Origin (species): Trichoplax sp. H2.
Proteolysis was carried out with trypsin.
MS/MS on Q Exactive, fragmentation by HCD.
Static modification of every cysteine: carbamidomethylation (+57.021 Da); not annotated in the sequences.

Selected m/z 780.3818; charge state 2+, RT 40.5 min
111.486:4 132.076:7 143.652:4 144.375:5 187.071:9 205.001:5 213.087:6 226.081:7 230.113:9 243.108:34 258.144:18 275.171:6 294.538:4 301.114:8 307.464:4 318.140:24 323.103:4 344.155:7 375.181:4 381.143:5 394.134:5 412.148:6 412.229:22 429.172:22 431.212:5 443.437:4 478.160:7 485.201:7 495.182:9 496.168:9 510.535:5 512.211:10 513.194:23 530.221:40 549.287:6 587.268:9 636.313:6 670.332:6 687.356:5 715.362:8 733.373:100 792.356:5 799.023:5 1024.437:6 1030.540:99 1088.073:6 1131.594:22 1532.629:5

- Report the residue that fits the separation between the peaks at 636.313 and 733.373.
  With a residue mass of 97.053, proline (P) matches the gap of 97.060.

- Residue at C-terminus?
  Lysine, written K.

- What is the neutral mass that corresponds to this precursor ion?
  The m/z less the proton mass (1.00728), all multiplied by 2, is 1558.749 Da.

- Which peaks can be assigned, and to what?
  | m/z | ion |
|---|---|
| 275.171 | y2 +QK |
| 412.229 | y3 +H |
| 549.287 | y4 +H |
| 636.313 | y5 +S |
| 733.373 | y6 +P |
| 1030.540 | y9 +PSI |
| 1131.594 | y10 +T |
| 687.356 | y12²⁺ +NQ |
| 187.071 | b2 +AD |
| 301.114 | b3 +N |
| 429.172 | b4 +Q |
| 530.221 | b5 +T |
| 258.144 | y2-NH3 |
| 715.362 | y6-H2O |
| 412.148 | b4-NH3 |
| 512.211 | b5-H2O |
| 513.194 | b5-NH3 |
| 230.113 | int. QT |
| 243.108 | int. NQ |
| 344.155 | int. NQT |
| 587.268 | int. PSHHQ |

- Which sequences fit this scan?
    ADNQTPSIPSHHQK (firm, 99%)

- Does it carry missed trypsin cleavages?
  It has none.